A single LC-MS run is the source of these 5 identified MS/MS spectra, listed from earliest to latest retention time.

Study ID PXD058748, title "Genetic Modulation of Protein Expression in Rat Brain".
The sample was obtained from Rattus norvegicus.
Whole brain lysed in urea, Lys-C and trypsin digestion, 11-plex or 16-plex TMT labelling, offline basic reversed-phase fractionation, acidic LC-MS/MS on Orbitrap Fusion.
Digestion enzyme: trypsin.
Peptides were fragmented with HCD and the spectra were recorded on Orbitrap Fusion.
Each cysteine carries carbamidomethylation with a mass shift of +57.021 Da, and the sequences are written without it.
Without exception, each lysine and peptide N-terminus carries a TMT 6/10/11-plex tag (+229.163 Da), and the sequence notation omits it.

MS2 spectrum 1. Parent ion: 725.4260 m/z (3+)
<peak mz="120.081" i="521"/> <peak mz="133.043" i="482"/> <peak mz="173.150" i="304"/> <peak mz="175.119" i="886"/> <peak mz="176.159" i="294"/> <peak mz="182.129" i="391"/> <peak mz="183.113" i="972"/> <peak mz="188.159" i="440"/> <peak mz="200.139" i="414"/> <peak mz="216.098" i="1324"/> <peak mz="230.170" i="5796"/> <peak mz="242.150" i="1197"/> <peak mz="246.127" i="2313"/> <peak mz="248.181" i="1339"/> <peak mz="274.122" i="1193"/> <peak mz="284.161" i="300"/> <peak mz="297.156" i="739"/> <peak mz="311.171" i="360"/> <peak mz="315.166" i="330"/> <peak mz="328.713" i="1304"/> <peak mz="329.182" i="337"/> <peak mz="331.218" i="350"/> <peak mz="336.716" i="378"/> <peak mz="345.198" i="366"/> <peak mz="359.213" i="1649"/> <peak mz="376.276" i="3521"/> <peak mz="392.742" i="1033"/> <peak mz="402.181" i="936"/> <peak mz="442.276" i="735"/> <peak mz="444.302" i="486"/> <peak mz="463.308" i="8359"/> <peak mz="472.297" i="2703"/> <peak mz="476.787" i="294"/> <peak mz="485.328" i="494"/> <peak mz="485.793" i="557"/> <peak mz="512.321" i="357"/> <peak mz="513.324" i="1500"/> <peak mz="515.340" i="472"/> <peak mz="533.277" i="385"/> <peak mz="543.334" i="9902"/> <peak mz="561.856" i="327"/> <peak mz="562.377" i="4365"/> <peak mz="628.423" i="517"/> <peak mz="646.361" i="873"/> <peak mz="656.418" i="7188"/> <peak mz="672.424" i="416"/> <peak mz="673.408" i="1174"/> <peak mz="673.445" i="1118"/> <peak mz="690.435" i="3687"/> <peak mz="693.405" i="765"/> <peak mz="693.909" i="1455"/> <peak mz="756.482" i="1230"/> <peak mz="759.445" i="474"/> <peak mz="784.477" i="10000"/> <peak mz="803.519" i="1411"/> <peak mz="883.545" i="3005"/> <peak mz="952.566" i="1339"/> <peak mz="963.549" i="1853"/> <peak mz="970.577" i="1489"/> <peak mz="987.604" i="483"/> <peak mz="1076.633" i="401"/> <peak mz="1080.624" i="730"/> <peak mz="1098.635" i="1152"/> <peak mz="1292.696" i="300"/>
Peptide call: ELALQVSQICIQVSK
ID confidence: 0.99
Precursor mass error: +0.7 ppm
Peak identities: immonium C(cam) (133.043) | internal-SQ (216.098) | whole tag (230.170) | internal-LQ (242.150) | internal-IC-CO (246.127) | internal-IC (274.122) | internal-QVS-H2O (297.156) | internal-SQI-H2O (311.171) | internal-QVS (315.166) | internal-SQI (329.182) | a1+ (331.218) | y4-H2O++ (336.716) | b1+ (359.213) | y1+ (376.276) | internal-QIC (402.181) | a2+ (444.302) | y2+ (463.308) | b2+ (472.297) | a3+ (515.340) | b3+ (543.334) | y3+ (562.377) | a4+ (628.423) | y9++ (646.361) | b4+ (656.418) | y4-H2O+ (672.424) | y4-NH3+ (673.408) | y4+ (690.435) | a5+ (756.482) | b5+ (784.477) | y5+ (803.519) | b6+ (883.545) | b7-H2O+ (952.566) | y6+ (963.549) | b7+ (970.577) | y7+ (1076.633) | b8-H2O+ (1080.624) | b8+ (1098.635)

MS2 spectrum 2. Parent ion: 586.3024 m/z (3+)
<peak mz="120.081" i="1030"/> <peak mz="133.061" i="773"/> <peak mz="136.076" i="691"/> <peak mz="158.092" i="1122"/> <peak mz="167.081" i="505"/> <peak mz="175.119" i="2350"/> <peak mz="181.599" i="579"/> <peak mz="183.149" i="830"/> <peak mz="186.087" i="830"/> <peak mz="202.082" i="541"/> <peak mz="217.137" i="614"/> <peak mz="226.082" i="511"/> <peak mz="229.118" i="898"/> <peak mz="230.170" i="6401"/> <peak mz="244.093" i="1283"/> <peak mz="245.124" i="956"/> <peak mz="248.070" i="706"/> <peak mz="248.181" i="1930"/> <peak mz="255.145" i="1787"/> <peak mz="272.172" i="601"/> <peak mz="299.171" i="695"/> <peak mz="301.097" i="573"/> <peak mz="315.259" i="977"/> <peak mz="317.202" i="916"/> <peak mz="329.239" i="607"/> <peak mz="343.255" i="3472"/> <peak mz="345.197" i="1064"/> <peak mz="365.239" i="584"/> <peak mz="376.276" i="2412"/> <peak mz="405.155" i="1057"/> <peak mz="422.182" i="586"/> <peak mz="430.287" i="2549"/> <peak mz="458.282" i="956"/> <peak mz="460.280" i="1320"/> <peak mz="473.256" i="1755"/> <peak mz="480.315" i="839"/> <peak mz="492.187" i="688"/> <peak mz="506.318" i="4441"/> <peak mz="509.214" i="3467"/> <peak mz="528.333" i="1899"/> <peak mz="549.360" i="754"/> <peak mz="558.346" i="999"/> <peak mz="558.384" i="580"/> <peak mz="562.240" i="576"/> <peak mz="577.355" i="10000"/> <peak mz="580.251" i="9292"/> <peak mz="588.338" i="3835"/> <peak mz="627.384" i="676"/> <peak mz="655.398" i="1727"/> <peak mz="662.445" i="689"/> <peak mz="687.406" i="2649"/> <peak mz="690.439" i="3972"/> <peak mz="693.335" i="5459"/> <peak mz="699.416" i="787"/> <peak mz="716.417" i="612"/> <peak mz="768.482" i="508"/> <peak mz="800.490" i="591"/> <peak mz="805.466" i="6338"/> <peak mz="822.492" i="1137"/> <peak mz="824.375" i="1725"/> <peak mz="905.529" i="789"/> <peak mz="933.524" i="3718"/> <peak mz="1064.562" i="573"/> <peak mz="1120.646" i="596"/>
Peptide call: LYALDQMIASCSR
ID confidence: 0.99
Precursor mass error: +0.2 ppm
Peak identities: immonium Y (136.076) | y1-NH3+ (158.092) | y1+ (175.119) | internal-LD (229.118) | whole tag (230.170) | internal-DQ (244.093) | y2-NH3+ (245.124) | internal-SC (248.070) | a1+ (315.259) | b1+ (343.255) | y3-NH3+ (405.155) | y3+ (422.182) | y4-NH3+ (492.187) | b2+ (506.318) | y4+ (509.214) | a3+ (549.360) | y5-H2O+ (562.240) | b3+ (577.355) | y5+ (580.251) | a4+ (662.445) | b4+ (690.439) | y6+ (693.335) | b5+ (805.466) | y7+ (824.375) | a6+ (905.529) | b6+ (933.524) | b7+ (1064.562)

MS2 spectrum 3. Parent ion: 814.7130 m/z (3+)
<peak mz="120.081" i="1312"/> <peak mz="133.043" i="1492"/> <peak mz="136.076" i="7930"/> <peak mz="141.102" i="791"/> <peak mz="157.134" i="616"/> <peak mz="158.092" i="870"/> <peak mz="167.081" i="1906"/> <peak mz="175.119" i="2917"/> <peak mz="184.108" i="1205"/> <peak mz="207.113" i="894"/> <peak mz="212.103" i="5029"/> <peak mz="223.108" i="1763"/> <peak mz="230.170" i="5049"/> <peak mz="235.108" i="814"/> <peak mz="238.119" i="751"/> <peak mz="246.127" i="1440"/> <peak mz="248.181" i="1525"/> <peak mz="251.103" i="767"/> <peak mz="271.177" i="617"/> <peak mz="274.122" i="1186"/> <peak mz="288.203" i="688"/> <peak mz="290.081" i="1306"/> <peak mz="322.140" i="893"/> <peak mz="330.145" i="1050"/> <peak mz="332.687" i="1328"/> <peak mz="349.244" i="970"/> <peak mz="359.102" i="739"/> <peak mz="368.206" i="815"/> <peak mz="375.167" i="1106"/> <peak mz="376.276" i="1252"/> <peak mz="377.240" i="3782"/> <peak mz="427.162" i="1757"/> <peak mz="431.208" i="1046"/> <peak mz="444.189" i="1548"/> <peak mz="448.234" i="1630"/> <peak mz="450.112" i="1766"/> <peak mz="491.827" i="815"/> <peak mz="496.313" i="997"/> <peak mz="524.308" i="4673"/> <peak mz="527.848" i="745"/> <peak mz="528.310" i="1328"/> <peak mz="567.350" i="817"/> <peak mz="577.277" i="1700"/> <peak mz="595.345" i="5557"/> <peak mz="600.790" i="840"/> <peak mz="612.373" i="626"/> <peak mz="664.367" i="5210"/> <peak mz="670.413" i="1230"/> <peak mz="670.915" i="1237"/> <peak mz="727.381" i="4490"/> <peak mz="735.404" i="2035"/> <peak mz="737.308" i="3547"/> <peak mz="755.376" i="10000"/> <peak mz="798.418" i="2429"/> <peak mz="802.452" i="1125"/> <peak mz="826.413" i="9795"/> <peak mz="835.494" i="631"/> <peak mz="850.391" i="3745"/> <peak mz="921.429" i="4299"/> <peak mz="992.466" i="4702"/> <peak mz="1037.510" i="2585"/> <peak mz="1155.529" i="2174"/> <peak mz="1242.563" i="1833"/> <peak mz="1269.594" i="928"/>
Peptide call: FFACAPNYSYAALCECLR
ID confidence: 0.99
Precursor mass error: +0.1 ppm
Peak identities: immonium F (120.081) | immonium C(cam) (133.043) | immonium Y (136.076) | y1-NH3+ (158.092) | y1+ (175.119) | internal-PN-CO (184.108) | internal-YA-CO (207.113) | internal-PN (212.103) | internal-YS-CO (223.108) | whole tag (230.170) | internal-YA (235.108) | internal-LC-CO (246.127) | internal-YS (251.103) | y2-NH3+ (271.177) | internal-LC (274.122) | y2+ (288.203) | internal-CE (290.081) | internal-SYA (322.140) | a1+ (349.244) | internal-PNY (375.167) | b1+ (377.240) | y3-NH3+ (431.208) | y3+ (448.234) | internal-CEC (450.112) | a2+ (496.313) | b2+ (524.308) | a3+ (567.350) | y4+ (577.277) | b3+ (595.345) | a4+ (727.381) | y5+ (737.308) | b4+ (755.376) | a5+ (798.418) | b5+ (826.413) | y6+ (850.391) | y7+ (921.429) | y8+ (992.466) | b7+ (1037.510) | y9+ (1155.529) | y10+ (1242.563) | b9-H2O+ (1269.594)

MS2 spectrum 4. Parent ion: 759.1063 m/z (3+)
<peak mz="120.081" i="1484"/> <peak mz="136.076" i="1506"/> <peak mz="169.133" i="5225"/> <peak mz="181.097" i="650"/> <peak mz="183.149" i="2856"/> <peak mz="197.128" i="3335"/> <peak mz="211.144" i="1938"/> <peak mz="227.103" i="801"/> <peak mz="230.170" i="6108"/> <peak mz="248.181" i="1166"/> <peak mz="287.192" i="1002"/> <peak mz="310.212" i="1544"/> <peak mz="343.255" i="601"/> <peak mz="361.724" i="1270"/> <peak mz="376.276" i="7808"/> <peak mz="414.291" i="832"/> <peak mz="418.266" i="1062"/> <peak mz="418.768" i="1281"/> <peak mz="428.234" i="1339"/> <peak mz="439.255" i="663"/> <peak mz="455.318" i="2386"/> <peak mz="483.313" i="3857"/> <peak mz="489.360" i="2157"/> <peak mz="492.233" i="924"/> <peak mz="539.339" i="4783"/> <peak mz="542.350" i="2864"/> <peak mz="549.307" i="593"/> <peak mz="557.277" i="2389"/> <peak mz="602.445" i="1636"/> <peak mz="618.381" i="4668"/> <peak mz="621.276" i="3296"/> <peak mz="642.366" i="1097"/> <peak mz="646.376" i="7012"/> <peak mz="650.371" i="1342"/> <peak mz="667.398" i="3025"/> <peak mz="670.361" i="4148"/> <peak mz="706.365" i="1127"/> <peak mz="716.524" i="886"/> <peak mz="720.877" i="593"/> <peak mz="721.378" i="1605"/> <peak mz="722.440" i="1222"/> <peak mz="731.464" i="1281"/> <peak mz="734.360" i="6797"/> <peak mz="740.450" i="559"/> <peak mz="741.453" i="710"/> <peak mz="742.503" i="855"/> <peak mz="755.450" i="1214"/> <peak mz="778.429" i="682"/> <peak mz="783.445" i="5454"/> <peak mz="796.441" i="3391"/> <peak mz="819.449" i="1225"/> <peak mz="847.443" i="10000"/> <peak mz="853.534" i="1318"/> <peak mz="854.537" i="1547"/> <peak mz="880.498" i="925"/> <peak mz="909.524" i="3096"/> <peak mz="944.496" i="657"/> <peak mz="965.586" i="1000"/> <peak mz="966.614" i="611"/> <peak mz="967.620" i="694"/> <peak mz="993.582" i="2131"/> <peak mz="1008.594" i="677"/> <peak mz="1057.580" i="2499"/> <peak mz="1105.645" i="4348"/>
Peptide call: M(+15.99)DELLPLIPVLEQYK
ID confidence: 0.99
Precursor mass error: +0.9 ppm
Peak identities: immonium Y (136.076) | whole tag (230.170) | internal-IPV (310.212) | y1+ (376.276) | b2-CH4SO+ (428.234) | internal-PVLE (439.255) | b2+ (492.233) | y2+ (539.339) | b3-CH4SO+ (557.277) | b3+ (621.276) | y3-NH3+ (650.371) | y3+ (667.398) | b4-CH4SO+ (670.361) | a4+ (706.365) | b4+ (734.360) | y4-H2O+ (778.429) | b5-CH4SO+ (783.445) | y4+ (796.441) | a5+ (819.449) | b5+ (847.443) | b6-CH4SO+ (880.498) | y5+ (909.524) | b6+ (944.496) | b7-CH4SO+ (993.582) | y6+ (1008.594) | b7+ (1057.580) | y7+ (1105.645)

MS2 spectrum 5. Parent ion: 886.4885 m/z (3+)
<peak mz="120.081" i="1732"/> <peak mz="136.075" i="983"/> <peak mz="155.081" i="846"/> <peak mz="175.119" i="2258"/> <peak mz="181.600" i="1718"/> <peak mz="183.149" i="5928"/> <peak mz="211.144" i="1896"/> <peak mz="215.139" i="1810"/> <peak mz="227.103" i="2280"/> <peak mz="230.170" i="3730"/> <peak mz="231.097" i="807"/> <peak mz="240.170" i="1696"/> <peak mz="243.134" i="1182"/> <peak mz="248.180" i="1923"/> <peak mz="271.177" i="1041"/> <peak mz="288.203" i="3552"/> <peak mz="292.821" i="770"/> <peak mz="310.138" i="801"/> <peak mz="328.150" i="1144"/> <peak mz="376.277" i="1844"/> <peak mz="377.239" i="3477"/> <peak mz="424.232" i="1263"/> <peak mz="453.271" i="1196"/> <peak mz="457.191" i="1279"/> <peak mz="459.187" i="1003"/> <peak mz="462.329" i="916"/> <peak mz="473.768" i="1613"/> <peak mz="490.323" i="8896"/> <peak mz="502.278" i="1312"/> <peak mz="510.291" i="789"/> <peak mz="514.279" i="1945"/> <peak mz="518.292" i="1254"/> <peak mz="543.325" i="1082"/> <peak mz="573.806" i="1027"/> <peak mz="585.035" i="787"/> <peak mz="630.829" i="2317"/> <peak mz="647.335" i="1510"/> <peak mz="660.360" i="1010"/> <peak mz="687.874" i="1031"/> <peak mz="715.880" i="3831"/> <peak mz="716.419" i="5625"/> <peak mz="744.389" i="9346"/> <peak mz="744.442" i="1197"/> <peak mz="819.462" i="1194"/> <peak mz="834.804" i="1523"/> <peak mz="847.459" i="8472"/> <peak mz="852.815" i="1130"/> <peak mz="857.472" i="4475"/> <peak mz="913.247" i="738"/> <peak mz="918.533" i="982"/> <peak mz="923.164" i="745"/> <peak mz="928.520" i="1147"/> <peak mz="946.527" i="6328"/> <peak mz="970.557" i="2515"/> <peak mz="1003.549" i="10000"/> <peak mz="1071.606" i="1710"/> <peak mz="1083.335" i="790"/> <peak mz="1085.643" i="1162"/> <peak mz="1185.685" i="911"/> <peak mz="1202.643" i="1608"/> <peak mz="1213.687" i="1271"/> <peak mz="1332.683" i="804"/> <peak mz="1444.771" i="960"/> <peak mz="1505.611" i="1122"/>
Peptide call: FIPEMVGPILEMTLIPETELR
ID confidence: 0.99
Precursor mass error: +0.5 ppm
Peak identities: immonium F (120.081) | internal-GP (155.081) | y1+ (175.119) | internal-IP-CO (183.149) | internal-IP (211.144) | internal-TL (215.139) | internal-PE (227.103) | whole tag (230.170) | internal-ET (231.097) | internal-LE (243.134) | y2-NH3+ (271.177) | y2+ (288.203) | internal-PET-H2O (310.138) | internal-PET (328.150) | b1+ (377.239) | internal-PILE (453.271) | internal-PETE (457.191) | a2+ (462.329) | b2+ (490.323) | y4+ (518.292) | y5+ (647.335) | b4+ (716.419) | y6+ (744.389) | a5+ (819.462) | b5+ (847.459) | y7+ (857.472) | a6+ (918.533) | b6-H2O+ (928.520) | b6+ (946.527) | y8+ (970.557) | b7+ (1003.549) | y9+ (1071.606) | a9+ (1185.685) | y10+ (1202.643) | b9+ (1213.687) | y12+ (1444.771)